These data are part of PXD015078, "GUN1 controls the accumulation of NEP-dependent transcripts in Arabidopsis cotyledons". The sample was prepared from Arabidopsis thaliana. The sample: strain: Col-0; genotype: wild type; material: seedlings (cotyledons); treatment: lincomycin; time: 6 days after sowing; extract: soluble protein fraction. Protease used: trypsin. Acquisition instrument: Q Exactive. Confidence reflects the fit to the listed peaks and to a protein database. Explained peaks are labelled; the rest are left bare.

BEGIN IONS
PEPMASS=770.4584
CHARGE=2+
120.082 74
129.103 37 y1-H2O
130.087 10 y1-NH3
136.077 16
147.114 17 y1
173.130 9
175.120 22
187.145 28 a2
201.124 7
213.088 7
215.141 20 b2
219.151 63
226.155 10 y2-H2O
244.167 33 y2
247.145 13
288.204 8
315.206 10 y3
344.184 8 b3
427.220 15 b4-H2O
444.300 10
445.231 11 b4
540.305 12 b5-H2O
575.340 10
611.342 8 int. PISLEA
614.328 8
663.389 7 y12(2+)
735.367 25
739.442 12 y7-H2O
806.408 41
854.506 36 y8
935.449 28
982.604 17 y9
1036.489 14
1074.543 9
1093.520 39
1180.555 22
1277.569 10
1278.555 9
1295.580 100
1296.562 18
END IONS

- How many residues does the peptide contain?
  Number of residues: 14.

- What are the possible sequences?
  TLETIKPISLEAPK
Est. probability: 0.99

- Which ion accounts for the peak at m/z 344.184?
  The peak at m/z 344.184 is assigned to b3, which represents the first 3 residues (TLE), charge 1+.

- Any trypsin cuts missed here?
  Missed sites: 0.

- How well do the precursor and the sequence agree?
  The error is +6.7 ppm relative to the theoretical m/z of 770.4533.